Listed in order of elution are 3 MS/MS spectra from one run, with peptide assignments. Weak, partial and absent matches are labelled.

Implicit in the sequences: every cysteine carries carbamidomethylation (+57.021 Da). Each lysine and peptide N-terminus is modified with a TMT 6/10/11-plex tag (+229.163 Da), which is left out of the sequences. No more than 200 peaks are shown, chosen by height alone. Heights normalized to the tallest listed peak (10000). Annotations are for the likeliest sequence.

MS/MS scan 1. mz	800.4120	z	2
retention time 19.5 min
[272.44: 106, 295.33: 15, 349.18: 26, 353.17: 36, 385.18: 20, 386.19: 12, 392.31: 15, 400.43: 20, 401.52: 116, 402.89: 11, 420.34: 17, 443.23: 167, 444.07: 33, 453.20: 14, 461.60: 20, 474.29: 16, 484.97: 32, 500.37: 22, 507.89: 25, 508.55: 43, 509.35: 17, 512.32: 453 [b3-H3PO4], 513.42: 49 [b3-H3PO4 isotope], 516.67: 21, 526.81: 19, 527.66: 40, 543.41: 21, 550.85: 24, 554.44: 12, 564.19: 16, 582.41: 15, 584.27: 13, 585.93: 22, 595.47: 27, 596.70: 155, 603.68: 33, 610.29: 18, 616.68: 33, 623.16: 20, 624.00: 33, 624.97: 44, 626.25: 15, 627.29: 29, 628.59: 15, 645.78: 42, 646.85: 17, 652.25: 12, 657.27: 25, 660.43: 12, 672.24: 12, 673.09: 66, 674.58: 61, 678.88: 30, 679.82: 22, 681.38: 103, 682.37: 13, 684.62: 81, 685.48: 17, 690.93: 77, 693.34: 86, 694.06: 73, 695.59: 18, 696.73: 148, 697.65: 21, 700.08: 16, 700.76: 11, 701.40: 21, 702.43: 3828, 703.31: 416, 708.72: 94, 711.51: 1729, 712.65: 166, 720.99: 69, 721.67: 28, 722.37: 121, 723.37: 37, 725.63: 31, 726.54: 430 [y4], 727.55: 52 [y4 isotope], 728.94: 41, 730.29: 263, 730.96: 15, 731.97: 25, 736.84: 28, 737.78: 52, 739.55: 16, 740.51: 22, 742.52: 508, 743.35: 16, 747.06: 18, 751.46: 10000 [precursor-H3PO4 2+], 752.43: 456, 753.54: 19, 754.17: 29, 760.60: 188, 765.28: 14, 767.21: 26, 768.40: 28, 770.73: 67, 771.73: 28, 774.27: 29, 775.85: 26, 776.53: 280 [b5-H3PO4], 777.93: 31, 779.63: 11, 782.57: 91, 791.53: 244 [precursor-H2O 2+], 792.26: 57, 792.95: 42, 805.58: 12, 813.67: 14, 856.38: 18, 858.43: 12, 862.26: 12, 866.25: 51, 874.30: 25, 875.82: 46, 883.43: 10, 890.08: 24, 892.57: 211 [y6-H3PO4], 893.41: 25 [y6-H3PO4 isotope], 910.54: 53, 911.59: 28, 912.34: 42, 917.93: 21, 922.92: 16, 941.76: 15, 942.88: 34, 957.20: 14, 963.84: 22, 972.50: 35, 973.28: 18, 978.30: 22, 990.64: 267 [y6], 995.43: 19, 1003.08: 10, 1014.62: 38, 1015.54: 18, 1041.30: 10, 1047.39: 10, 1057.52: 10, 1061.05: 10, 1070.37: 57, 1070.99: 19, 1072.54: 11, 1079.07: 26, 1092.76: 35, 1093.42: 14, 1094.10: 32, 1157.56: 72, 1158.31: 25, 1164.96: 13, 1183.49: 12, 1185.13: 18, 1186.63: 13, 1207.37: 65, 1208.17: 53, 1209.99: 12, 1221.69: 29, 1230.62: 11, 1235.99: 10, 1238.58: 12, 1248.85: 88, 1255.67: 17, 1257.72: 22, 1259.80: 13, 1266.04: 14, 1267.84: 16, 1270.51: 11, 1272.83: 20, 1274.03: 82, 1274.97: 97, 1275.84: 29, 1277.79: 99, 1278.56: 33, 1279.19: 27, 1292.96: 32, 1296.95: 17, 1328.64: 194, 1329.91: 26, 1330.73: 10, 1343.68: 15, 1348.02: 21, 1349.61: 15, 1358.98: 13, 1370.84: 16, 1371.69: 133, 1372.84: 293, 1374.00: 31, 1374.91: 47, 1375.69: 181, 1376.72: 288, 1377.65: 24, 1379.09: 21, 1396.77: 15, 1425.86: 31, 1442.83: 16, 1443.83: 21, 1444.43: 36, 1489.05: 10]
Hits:
* GRS(ph)PS(ph)PKPR 0.70
Observed mass: 1598.809 Da

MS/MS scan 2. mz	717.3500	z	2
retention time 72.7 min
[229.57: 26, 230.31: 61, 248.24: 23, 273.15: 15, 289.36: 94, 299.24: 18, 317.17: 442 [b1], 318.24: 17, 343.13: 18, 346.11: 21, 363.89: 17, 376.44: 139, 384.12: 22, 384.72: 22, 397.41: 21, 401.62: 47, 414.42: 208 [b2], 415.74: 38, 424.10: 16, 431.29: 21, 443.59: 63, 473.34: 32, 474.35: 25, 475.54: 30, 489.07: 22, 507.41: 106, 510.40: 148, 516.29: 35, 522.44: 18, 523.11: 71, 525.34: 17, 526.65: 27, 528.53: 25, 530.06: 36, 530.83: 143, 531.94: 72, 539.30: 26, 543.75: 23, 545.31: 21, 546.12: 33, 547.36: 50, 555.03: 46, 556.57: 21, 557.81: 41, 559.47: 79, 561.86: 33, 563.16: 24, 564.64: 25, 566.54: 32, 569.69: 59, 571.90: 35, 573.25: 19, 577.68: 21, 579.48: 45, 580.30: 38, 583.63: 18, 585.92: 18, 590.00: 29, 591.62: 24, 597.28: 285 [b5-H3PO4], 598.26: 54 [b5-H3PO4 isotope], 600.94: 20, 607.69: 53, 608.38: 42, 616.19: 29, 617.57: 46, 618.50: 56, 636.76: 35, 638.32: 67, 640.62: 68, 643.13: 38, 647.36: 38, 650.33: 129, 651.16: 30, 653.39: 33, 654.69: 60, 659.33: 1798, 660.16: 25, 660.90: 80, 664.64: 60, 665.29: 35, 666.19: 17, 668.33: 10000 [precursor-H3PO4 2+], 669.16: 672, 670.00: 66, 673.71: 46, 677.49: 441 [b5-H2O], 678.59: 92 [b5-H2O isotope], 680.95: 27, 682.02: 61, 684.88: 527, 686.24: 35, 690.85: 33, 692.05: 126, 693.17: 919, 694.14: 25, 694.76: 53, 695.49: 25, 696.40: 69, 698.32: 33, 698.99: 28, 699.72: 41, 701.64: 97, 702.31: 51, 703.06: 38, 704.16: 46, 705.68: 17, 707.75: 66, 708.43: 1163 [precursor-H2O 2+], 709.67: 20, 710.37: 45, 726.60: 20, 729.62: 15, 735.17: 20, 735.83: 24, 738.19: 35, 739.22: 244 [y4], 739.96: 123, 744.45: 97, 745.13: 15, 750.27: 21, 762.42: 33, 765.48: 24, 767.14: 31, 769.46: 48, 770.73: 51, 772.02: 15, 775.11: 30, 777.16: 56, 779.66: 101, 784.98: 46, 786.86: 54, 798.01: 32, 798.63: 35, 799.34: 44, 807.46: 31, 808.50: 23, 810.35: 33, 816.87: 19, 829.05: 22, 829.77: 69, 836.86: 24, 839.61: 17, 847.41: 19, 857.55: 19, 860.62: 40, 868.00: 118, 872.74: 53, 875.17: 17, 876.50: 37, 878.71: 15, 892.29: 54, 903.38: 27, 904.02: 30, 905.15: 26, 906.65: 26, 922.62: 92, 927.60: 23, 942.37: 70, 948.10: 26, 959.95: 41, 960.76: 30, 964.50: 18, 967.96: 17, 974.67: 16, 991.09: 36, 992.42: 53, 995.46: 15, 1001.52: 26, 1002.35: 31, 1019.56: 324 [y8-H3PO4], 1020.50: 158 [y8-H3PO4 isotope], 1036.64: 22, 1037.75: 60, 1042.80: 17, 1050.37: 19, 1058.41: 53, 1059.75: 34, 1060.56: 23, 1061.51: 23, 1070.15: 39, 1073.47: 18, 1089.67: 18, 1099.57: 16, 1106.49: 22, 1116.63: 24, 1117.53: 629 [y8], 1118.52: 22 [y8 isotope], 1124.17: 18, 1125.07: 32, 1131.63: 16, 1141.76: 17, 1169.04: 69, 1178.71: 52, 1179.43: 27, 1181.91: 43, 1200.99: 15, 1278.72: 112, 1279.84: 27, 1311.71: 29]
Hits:
* SPGGS(ph)TMMK 0.65
Observed mass: 1432.685 Da

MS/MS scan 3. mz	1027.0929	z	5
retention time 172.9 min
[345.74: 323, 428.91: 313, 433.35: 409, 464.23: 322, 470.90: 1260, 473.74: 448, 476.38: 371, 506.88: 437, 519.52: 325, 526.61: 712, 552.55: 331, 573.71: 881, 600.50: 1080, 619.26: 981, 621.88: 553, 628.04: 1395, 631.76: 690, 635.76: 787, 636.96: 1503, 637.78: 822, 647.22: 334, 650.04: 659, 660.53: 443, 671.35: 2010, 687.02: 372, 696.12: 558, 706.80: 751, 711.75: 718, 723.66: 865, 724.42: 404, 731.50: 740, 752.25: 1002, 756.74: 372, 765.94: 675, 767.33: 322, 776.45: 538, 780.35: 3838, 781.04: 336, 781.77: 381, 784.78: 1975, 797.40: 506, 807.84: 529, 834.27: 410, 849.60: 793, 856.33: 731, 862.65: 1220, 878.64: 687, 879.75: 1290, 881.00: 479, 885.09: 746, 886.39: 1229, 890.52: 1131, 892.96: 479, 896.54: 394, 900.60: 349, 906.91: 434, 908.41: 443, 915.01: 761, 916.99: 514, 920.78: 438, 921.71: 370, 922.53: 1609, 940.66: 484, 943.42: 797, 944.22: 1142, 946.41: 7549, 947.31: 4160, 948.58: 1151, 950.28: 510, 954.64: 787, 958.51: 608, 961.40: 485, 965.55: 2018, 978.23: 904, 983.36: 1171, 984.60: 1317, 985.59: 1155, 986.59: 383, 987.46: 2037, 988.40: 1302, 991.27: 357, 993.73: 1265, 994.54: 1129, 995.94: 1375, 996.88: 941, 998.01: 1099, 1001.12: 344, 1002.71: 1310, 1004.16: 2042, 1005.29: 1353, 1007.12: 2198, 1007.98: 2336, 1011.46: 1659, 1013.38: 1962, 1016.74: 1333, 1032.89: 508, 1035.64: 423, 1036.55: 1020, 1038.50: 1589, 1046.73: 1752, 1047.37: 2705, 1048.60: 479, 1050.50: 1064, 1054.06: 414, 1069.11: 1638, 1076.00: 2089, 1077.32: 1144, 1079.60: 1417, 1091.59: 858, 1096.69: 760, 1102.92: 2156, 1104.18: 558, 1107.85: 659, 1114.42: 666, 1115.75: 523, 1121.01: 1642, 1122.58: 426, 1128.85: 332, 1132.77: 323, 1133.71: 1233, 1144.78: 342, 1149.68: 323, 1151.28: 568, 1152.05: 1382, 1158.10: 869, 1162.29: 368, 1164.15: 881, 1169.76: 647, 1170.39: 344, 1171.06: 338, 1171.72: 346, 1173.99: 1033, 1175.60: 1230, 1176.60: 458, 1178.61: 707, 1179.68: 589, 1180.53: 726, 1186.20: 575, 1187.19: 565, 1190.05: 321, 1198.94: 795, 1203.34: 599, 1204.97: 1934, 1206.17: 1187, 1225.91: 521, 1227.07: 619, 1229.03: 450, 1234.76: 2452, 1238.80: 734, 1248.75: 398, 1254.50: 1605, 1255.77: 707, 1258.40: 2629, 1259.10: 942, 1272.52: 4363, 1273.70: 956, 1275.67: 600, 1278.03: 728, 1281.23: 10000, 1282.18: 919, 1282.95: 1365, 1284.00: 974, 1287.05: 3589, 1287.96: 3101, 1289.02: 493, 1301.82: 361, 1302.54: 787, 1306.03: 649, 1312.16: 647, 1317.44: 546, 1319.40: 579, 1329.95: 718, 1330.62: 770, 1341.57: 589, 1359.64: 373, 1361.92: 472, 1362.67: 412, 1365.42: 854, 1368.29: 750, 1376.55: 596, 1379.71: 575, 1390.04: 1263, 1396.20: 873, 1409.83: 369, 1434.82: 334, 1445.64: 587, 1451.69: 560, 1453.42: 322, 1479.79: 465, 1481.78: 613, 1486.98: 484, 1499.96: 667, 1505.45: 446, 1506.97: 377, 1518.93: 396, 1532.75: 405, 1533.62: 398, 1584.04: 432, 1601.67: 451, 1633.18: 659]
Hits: no peptide assigned
Observed mass: 5130.428 Da

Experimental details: Sampled organism(s): Mus musculus. Conditions of this sample: material: striatum; treatment: L-DOPA; extract: phosphopeptide enrichment (Fe-NTA). The digestion used trypsin. The peptide ions were fragmented by CID; the mass spectrometer was Orbitrap Fusion. Fragments were measured at unit resolution, so match them within 0.5 m/z.